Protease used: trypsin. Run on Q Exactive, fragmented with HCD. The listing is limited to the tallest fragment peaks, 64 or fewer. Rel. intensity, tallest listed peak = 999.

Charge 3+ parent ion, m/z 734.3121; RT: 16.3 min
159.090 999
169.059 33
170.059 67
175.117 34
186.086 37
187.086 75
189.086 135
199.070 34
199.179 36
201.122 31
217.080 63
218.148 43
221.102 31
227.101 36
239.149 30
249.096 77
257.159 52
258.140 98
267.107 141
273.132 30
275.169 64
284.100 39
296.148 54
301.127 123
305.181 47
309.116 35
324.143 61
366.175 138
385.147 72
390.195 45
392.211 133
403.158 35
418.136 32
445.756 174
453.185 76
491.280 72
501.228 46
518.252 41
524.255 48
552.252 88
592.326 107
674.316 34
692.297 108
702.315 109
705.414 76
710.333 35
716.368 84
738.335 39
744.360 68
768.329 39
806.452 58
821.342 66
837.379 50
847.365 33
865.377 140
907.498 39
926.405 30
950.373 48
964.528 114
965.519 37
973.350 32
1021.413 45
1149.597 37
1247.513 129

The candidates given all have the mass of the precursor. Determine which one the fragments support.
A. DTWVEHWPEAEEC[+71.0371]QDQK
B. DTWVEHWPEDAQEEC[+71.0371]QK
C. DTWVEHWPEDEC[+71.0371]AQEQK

Option: A; peptide: DTWVEHWPEAEEC[+71.0371]QDQK. Matched b and y ions: 11 for A, 6 for B and 6 for C.

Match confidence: 0.90
Assignments: [(159.090, "Imm-W"), (187.086, "y3-NH3++"), (189.086, "a2"), (199.070, "b2-H2O"), (217.080, "b2"), (227.101, "int PE"), (249.096, "int EH-H2O"), (257.159, "y2-H2O"), (258.140, "y2-NH3"), (267.107, "int EH"), (275.169, "y2"), (296.148, "int HW-CO"), (324.143, "int HW"), (366.175, "int VEH"), (385.147, "b3-H2O"), (390.195, "y3"), (403.158, "b3"), (418.136, "int C[+71.0371]QD"), (453.185, "int EHW"), (501.228, "y4-NH3"), (518.252, "y4"), (552.252, "int WVEH"), (692.297, "y5"), (768.329, "b6"), (821.342, "y6"), (950.373, "y7"), (1021.413, "y8"), (1247.513, "y10")]